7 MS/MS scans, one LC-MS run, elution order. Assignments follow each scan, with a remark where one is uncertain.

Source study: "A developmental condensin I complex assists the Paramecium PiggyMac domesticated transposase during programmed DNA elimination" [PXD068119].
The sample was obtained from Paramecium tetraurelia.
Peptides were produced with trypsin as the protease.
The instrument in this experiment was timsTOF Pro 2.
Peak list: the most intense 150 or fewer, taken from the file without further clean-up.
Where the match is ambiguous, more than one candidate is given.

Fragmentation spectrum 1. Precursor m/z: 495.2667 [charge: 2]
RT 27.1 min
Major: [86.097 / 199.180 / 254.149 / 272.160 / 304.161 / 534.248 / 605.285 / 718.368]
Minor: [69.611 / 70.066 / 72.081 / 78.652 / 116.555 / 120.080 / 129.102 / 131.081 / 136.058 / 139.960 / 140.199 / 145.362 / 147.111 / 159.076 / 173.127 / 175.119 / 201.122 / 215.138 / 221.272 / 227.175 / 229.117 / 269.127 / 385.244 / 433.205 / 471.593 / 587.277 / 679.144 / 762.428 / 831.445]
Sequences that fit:
1. ASLLATEER	98%
Bond coverage: 7 of 8; Measured neutral mass: 988.519 Da
Fragment matches:
86.10 imm. L/I
131.08 a2
159.08 b2
173.13 int SL-CO
175.12 y1
199.18 int LL-CO
201.12 int SL
227.18 int LL
254.15 b3-H2O
272.16 b3
304.16 y2
385.24 b4
433.21 y3
534.25 y4
587.28 y5-H2O
605.29 y5
718.37 y6
831.45 y7

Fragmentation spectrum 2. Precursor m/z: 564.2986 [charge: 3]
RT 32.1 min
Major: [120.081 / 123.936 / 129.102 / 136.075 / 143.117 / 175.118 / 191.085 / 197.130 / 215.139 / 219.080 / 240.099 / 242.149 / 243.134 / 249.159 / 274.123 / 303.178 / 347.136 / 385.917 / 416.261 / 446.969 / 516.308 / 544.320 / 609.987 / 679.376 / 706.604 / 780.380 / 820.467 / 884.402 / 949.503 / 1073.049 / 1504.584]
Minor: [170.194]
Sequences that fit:
1. LEQDQKEYIQIQR	95%
Bond coverage: 7 of 12; Protein's organism: Paramecium tetraurelia; Measured neutral mass: 1689.874 Da
Fragment matches:
136.08 imm. Y
175.12 y1
215.14 a2
242.15 int IQ
243.13 b2
303.18 y2
416.26 y3
544.32 y4
820.47 y6
949.50 y7

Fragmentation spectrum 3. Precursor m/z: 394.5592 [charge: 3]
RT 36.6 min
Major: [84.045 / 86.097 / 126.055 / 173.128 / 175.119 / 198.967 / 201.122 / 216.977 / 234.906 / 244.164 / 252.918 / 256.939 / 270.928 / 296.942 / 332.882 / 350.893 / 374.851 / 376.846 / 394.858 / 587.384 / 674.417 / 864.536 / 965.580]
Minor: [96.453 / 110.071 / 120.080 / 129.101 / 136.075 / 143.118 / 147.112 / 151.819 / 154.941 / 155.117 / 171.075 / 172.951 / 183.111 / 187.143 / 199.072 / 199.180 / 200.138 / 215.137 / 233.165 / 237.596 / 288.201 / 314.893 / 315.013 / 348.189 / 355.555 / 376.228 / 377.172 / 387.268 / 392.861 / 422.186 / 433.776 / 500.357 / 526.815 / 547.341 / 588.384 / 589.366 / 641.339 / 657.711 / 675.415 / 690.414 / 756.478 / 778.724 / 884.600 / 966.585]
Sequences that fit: no reliable match
Measured neutral mass: 1180.656 Da

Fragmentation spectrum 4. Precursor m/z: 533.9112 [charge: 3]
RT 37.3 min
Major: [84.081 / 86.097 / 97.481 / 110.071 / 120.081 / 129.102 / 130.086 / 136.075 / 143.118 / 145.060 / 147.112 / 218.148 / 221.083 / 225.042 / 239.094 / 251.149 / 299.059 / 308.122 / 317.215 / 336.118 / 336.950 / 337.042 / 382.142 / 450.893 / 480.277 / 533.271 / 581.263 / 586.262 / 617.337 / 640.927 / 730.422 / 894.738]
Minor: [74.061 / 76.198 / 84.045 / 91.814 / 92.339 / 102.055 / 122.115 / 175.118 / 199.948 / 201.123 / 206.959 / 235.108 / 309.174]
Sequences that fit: unassigned
Measured neutral mass: 1598.712 Da

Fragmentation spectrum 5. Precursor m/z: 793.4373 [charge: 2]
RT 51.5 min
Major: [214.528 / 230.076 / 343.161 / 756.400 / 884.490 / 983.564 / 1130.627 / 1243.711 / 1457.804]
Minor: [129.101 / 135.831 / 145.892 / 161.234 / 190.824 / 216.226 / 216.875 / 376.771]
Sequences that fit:
1. NDIIFVGPGADAIRK	90%
Bond coverage: 5 of 14; Protein's organism: Paramecium tetraurelia; Measured neutral mass: 1584.860 Da
Fragment matches:
129.10 y1-H2O
230.08 b2
343.16 b3
884.49 y9
983.56 y10
1130.63 y11
1243.71 y12

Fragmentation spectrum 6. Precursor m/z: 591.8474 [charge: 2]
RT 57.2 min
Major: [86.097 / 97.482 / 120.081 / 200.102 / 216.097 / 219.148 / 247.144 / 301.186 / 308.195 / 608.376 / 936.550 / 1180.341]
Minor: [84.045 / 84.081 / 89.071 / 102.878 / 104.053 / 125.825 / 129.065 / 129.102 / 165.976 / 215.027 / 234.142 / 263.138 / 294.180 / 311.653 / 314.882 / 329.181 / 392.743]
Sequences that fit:
1. VFTNLPPLPGK	60%
2. none of these	40%
Measured neutral mass: 1181.680 Da
Fragment matches:
84.08 imm. K-NH3
86.10 imm. L/I
120.08 imm. F
129.10 y1-H2O
216.10 int TN
219.15 a2
247.14 b2
301.19 y3
308.20 int LPP
329.18 int TNL
608.38 y6
936.55 y9

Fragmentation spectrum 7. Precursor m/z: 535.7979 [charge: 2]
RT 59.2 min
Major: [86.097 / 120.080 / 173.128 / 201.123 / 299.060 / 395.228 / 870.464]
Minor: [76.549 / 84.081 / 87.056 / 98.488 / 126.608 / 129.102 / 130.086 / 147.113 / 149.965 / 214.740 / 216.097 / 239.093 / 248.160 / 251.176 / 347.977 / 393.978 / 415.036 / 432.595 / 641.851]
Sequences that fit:
1. SINTFLFTK	70%
2. none of these	30%
Measured neutral mass: 1069.581 Da
Fragment matches:
84.08 imm. K-NH3
86.10 imm. L/I
87.06 imm. N
120.08 imm. F
129.10 y1-H2O
130.09 y1-NH3
147.11 y1
173.13 a2
201.12 b2
216.10 int NT
248.16 y2
395.23 y3
870.46 y7